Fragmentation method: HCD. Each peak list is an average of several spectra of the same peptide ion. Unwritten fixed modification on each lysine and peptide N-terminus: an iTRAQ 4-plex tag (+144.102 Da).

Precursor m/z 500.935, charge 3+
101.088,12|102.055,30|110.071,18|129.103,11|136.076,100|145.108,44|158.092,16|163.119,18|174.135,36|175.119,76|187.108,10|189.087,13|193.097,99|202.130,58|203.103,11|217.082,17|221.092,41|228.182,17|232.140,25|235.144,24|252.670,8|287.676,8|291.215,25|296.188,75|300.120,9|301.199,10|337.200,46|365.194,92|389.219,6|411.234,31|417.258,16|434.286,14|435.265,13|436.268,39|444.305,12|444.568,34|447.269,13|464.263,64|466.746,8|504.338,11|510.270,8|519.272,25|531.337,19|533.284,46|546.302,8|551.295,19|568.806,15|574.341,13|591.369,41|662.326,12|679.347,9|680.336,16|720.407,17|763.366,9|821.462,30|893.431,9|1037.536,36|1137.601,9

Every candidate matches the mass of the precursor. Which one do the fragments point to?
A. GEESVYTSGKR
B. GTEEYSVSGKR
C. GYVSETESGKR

GYVSETESGKR, candidate C.

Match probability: 0.99
Identified fragments: 102.055 -> E immonium; 136.076 -> Y immonium; 145.108 -> intact tag; 158.092 -> y(1)-NH3; 174.135 -> a(1); 175.119 -> y(1); 187.108 -> internal VS; 189.087 -> internal SE-CO; 202.130 -> b(1); 217.082 -> internal SE; 252.670 -> y(3)^2; 287.676 -> y(4)-NH3^2; 296.188 -> y(4)^2; 337.200 -> a(2); 365.194 -> b(2); 411.234 -> y(6)^2; 417.258 -> internal SGK; 436.268 -> a(3); 464.263 -> b(3); 466.746 -> y(7)-H2O^2; 504.338 -> y(3); 510.270 -> y(8)-H2O^2; 519.272 -> y(8)^2; 533.284 -> b(4)-H2O; 546.302 -> internal ESGK; 551.295 -> b(4); 568.806 -> y(9)^2; 574.341 -> y(4)-NH3; 591.369 -> y(4); 662.326 -> b(5)-H2O; 680.336 -> b(5); 720.407 -> y(5); 821.462 -> y(6); 1037.536 -> y(8)